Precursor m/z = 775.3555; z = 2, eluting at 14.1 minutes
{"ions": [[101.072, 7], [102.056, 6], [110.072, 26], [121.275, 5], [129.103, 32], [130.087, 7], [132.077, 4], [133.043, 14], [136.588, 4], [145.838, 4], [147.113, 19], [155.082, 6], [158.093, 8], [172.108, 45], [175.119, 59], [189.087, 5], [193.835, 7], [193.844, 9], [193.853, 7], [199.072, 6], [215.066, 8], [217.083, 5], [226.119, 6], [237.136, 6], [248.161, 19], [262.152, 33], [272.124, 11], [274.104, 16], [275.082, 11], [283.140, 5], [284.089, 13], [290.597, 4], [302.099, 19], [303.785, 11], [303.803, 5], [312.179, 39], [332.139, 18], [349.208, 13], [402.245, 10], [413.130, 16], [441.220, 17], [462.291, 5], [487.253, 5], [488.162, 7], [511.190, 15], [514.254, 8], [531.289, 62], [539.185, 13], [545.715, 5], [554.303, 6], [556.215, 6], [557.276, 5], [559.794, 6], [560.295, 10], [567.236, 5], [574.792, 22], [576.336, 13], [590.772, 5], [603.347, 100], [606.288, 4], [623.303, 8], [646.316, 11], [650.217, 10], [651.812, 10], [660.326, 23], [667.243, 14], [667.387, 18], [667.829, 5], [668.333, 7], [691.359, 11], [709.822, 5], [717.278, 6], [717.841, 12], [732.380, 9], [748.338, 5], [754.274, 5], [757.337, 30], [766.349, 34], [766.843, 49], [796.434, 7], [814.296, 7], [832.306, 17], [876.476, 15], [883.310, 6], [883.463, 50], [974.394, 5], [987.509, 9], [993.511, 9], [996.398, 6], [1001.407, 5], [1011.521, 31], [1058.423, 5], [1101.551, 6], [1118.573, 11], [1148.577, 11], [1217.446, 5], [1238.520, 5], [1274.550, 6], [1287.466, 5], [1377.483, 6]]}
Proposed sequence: DDGNHQSELIEHR (99%)
Theoretical neutral mass: 1548.6917 Da
Mass error: +3.1 ppm
Share of listed intensity explained: 39%
Backbone bonds with an ion: 11 of 12
Protein: Spectrin alpha chain, non-erythrocytic 1-like (LOC116308157, A0A6P8J9G7)
Protein positions: 1884-1896
Specificity: one end was not made by the enzyme
Residues the ladder does not order: G3-N4
Peak identities: 175.119 y1; 312.179 y2; 441.220 y3; 554.303 y4; 667.387 y5; 796.434 y6; 883.463 y7; 1011.521 y8; 1148.577 y9; 574.792 y9(2+); 660.326 y11(2+); 717.841 y12(2+); 539.185 b5; 667.243 b6; 754.274 b7; 883.310 b8; 996.398 b9; 1238.520 b11; 158.093 y1-NH3; 993.511 y8-H2O; 623.303 y10-NH3(2+); 651.812 y11-NH3(2+); 650.217 b6-NH3; 511.190 a5; 766.349 precursor-H2O(2+); 766.843 precursor-NH3(2+); 101.072 Imm-Q; 102.056 Imm-E; 110.072 Imm-H

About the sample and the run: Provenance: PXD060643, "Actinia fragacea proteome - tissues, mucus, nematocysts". The sample comes from Actinia fragacea. The sample: extract: SDT buffer protein extract, trypsin digest. Proteins were proteolysed with trypsin. Mass spectrometer Q Exactive HF, fragmentation HCD.